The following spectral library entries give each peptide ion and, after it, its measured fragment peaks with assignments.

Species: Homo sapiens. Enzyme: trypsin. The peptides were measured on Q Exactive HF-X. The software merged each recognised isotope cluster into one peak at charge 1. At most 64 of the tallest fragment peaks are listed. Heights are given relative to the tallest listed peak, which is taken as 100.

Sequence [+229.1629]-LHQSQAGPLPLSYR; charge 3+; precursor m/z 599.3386
101.07[18] "immonium Q"
110.07[46] "immonium H"
120.08[13]
133.04[18]
136.08[12] "immonium Y"
155.08[7]
158.09[5] "y1-NH3"
173.15[6]
175.12[20] "y1"
183.15[16]
211.14[7]
226.66[7]
230.17[100] "intact tag"
240.66[5] "b2^2"
248.18[7]
249.17[10]
298.18[5] "internal PLS"
315.26[8] "a1"
343.26[22] "b1"
376.28[32]
393.24[5]
425.22[5] "y3"
452.32[7] "a2"
480.31[33] "b2"
482.26[7]
488.27[29]
536.31[57]
573.36[21]
580.38[9] "a3"
601.35[49]
608.37[30] "b3"
614.29[7]
618.33[8] "y5-NH3"
635.35[40] "y5"
642.29[12]
677.40[18] "b4-H2O"
686.44[5]
692.40[9]
695.40[26] "b4"
712.43[12]
714.44[20]
777.46[5]
805.45[9] "b5-H2O"
813.39[5]
823.46[12] "b5"
845.49[5] "y7"
846.49[8]
902.51[5] "y8"
903.51[9]
951.52[7] "b7"
956.47[5]
974.55[8]
1041.58[12]
1043.64[9]
1198.71[21]
1198.76[9]
1307.71[7]
1475.89[9]
1544.93[6]
1633.01[8]
1638.95[8]
1640.96[11]
1797.08[26]
1884.11[7]
Match confidence: very high, 99%

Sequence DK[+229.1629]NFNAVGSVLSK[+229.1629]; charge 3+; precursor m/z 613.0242
102.06[7]
110.07[57]
120.08[47] "immonium F"
136.08[12]
143.12[5]
153.10[19]
158.09[6]
159.11[5]
173.15[5]
175.12[11]
186.09[6]
201.09[6]
201.11[34]
226.12[11] "internal VGS-H2O"
229.10[45]
230.17[85] "intact tag"
234.12[8]
244.13[4] "internal VGS"
248.18[8]
256.13[7]
262.12[15]
300.14[45]
313.24[8]
330.27[8]
332.13[7]
342.18[29] "internal NAVG"
358.27[7] "y1-H2O"
376.28[55] "y1"
386.26[21]
398.72[8]
401.19[7]
403.29[4]
429.18[9]
455.28[7] "b2-H2O"
460.25[11] "b6^2"
463.31[78] "y2"
472.31[6]
473.29[19] "b2"
518.30[9]
546.29[76]
576.39[72] "y3"
587.34[28] "b3"
592.34[9]
655.36[100]
675.46[9] "y4"
683.35[94]
706.41[10] "a4"
734.40[10] "b4"
768.44[5]
769.44[17]
796.44[6]
797.44[23]
819.52[34] "y6"
832.42[4]
848.45[18] "b5"
874.47[4]
885.44[4]
891.49[4] "a6"
894.49[6]
902.46[12] "b6-NH3"
919.49[6] "b6"
920.49[23]
973.53[4]
1225.77[13]
Match confidence: very high, 99%